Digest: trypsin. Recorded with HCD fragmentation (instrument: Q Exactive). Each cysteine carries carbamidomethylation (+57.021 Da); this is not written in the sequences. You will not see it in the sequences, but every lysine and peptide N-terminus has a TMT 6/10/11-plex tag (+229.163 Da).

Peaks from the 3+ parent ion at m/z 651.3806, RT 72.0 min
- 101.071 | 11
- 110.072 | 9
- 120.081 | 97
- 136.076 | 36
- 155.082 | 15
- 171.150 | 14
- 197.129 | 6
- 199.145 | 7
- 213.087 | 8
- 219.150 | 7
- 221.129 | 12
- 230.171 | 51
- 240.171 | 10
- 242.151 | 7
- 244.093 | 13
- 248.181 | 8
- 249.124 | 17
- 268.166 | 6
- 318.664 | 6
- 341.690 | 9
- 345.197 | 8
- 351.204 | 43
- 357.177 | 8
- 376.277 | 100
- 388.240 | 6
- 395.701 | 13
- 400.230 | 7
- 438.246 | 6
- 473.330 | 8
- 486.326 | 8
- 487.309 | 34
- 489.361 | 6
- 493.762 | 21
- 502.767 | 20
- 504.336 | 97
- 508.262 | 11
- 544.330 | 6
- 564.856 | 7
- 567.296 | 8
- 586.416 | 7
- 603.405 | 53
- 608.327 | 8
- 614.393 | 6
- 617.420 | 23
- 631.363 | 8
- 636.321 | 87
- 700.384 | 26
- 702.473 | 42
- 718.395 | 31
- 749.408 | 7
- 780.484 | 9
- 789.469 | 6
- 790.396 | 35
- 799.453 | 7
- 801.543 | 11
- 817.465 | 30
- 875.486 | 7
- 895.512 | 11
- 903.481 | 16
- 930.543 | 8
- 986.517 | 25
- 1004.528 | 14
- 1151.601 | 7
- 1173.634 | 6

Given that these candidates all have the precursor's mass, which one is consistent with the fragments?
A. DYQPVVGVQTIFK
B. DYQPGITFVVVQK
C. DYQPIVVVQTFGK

DYQPGITFVVVQK, candidate B. Matched b and y ions stand at 4 for A, 12 for B and 4 for C.

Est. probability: 99%
Annotation:
imm Q: 101.071
imm F: 120.081
imm Y: 136.076
int PG: 155.082
int VV-CO: 171.150
int VV: 199.145
int TF-CO: 221.129
tag ion: 230.171
int TF: 249.124
int PGI: 268.166
b1: 345.197
y1: 376.277
y2-H2O: 486.326
y2-NH3: 487.309
y2: 504.336
b2: 508.262
y3: 603.405
a3: 608.327
b3: 636.321
y4: 702.473
b5: 790.396
y5: 801.543
a6: 875.486
b6: 903.481
b7-H2O: 986.517
b7: 1004.528
b8: 1151.601